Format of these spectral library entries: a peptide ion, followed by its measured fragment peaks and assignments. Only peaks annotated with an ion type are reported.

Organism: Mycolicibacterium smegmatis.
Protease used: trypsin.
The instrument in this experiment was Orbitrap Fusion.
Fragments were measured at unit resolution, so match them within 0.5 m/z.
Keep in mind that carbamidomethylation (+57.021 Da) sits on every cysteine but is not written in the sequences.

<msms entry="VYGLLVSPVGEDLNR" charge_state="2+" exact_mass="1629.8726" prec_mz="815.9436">
<mass_to_charge>136.09 175.17 235.14 263.18 272.15 320.12 402.19 405.29 517.35 518.41 703.45 899.46 986.51 987.62 1085.59 1198.64</mass_to_charge>
<intensity>1.00 0.57 0.20 0.19 0.25 0.36 0.28 0.24 0.19 0.21 0.25 0.54 0.88 0.20 0.37 0.35</intensity>
<annotation>"imm(Y)" "y1" "a2" "b2" "y2-17" "b3" "y3" "a4" "y4" "a5" "y6" "y8" "y9" "y9 13C" "y10" "y11"</annotation>
</msms>
Certainty: high